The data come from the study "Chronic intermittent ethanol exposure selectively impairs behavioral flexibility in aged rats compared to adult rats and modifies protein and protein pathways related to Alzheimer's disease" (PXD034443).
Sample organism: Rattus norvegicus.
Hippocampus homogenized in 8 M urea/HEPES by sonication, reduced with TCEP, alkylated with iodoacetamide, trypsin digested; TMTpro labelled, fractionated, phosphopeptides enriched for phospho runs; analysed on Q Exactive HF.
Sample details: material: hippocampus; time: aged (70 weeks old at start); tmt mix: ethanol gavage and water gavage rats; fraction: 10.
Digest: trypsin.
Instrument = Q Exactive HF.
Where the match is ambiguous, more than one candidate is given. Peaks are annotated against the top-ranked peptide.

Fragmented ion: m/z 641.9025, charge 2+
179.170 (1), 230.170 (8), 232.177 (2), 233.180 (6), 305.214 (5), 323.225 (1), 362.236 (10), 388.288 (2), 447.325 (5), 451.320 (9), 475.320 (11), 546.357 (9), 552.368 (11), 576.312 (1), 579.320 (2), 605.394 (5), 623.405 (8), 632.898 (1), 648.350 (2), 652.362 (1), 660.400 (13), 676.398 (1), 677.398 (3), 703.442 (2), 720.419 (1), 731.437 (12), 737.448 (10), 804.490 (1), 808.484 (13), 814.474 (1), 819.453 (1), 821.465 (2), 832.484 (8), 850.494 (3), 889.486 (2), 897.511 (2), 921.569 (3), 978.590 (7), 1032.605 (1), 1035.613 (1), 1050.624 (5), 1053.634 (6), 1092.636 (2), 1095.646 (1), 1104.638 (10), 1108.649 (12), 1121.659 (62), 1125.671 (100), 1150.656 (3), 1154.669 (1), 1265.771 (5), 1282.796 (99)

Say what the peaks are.
451.32 y1 +K(tmtpro)
552.37 y2 +T
623.41 y3 +A
737.45 y4 +N
808.48 y5 +A
921.57 y6 +I
362.24 b1 +(tmtpro)-G
475.32 b2 +I
546.36 b3 +A
660.40 b4 +N
731.44 b5 +A
832.48 b6 +T
605.39 y3-H2O
720.42 y4-NH3
814.47 b6-H2O
447.33 a2
703.44 a5
804.49 a6
632.90 parent-H2O 2+
1282.80 parent
305.21 tag ion

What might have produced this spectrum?
(tmtpro)-GIANATK(tmtpro) [0.99]

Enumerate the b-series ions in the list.
b1, b2, b3, b4, b5 and b6.